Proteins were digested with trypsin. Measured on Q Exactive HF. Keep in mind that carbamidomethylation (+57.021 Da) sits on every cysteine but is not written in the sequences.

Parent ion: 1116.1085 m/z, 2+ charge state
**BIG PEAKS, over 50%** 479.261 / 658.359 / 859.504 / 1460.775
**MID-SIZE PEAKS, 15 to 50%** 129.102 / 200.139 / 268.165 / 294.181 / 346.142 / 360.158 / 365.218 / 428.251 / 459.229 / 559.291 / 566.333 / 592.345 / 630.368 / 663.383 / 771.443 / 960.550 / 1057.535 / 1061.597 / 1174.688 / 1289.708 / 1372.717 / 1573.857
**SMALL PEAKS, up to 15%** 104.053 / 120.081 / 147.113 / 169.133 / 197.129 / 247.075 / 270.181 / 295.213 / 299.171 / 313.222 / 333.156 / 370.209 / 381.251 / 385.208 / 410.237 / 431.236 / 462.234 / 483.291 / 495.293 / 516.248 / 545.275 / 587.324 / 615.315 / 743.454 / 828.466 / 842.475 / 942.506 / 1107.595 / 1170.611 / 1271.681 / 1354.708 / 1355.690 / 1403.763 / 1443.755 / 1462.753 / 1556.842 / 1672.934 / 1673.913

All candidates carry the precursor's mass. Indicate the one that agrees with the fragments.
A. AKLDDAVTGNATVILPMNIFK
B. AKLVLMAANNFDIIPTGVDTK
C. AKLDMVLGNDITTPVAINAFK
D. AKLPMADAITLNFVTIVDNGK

Best fit: C

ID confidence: very strong
Peak annotations:
104.05 → M immonium
120.08 → F immonium
129.10 → y1-H2O
147.11 → y1
169.13 → int PV-CO
197.13 → int PV
200.14 → b2
247.08 → int DM
268.17 → int PVA
270.18 → int VLG
294.18 → y2
295.21 → b3-H2O
299.17 → int AIN
313.22 → b3
333.16 → int NAF
346.14 → int DMV
360.16 → int LDM
365.22 → y3
370.21 → int AINA
381.25 → int PVAI
410.24 → b4-H2O
428.25 → b4
459.23 → int LDMV
462.23 → y4-NH3
479.26 → y4
495.29 → int PVAIN
559.29 → b5
566.33 → int PVAINA
592.35 → y5
630.37 → a6
658.36 → b6
663.38 → y6
771.44 → b7
828.47 → b8
842.48 → y8-NH3
859.50 → y8
942.51 → b9
960.55 → y9
1057.54 → b10
1061.60 → y10
1107.60 → p-NH3^2
1170.61 → b11
1174.69 → y11
1289.71 → y12
1354.71 → b13-H2O
1355.69 → b13-NH3
1372.72 → b13
1403.76 → y13
1443.76 → y14-NH3
1460.78 → y14
1556.84 → y15-NH3
1573.86 → y15
1672.93 → y16